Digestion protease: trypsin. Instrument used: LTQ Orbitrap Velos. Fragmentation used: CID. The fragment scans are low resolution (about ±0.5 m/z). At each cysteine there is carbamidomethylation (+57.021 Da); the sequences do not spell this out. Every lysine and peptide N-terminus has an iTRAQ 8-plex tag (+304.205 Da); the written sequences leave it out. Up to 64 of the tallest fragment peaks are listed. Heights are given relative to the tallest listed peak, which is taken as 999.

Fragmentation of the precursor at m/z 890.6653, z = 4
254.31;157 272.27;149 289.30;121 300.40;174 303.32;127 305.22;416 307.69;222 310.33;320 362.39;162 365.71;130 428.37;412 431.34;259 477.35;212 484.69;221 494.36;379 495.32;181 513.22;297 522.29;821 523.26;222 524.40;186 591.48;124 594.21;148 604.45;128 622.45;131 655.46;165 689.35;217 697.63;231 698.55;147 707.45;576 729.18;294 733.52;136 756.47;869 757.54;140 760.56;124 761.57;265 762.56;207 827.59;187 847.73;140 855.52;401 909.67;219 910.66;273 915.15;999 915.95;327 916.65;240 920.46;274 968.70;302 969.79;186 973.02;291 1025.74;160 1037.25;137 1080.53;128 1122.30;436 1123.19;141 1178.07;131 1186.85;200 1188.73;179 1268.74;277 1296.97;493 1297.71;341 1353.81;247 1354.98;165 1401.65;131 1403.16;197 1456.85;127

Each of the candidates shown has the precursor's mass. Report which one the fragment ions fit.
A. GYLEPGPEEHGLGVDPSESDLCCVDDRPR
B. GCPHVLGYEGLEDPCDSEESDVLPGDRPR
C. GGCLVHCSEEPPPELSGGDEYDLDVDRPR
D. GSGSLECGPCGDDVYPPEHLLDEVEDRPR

B, GCPHVLGYEGLEDPCDSEESDVLPGDRPR. Matched b and y ions per candidate: 10 for A, 23 for B, 5 for C and 7 for D.

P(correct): 0.99
Fragment matches:
272.27: y2
428.37: y3
909.67: y8
1456.85: y13
729.18: y13 2+
1037.25: y18 2+
1122.30: y20 2+
1186.85: y21 2+
1296.97: y23 2+
362.39: b1
522.29: b2
310.33: b3 2+
756.47: b4
855.52: b5
968.70: b6
1025.74: b7
1188.73: b8
1268.74: b20 2+
254.31: y2-H2O
494.36: a2
591.48: a3
915.15: y16 2+ or b14 2+
523.26: b2 isotope
757.54: b4 isotope
969.79: b6 isotope